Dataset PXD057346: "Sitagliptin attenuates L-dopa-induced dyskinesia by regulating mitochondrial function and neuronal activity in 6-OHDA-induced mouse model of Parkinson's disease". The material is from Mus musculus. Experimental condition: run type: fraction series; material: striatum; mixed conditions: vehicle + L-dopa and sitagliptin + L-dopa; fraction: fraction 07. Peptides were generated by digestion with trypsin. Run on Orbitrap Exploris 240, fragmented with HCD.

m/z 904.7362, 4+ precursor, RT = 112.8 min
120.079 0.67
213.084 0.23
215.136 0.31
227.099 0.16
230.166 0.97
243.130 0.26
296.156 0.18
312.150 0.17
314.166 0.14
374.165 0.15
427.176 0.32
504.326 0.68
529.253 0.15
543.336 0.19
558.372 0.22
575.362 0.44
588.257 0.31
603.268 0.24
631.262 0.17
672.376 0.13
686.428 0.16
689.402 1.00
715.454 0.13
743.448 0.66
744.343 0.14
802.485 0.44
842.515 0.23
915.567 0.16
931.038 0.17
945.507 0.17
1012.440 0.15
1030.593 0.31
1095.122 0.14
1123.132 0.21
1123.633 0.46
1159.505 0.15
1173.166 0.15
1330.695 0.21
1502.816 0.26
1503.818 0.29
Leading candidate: ELASQPDVDGFLVGGASLK(+229.16)PEFVDIINAK(+229.16)Q, probability 90%
Molecular formula: C158[13C]8H265N37[15N]2O50; Mass error: -12.3 ppm; Matched intensity: 79%; Backbone bonds with an ion: 13 of 29; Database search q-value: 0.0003; Organism: Mus musculus; Precursor neutral mass: 3614.916 Da; Order not shown by the fragments: E1-L2, S4-Q5, P6-G10, L12-V13, G14-K19, P20-V23, K29-Q30
Assignments: y2 504.33, y3 575.36, y4 689.40, y5 802.49, y6 915.57, y7 1030.59, y11 1502.82, y17^2 1123.13, b2 243.13, b3 314.17, b5 529.25, b10 1012.44, b11 1159.51, y4-NH3 672.38, b3-H2O 296.16, a2 215.14, PD internal 213.08, PE internal 227.10, PDV internal 312.15, PEF internal 374.17, PDVD internal 427.18, NAK(+229.16) internal 543.34, SLK(+229.16) internal 558.37, PEFVD internal 588.26, PDVDGF internal 631.26, F immonium 120.08, tag ion 230.17, y17^2 isotope 1123.63, y11 isotope 1503.82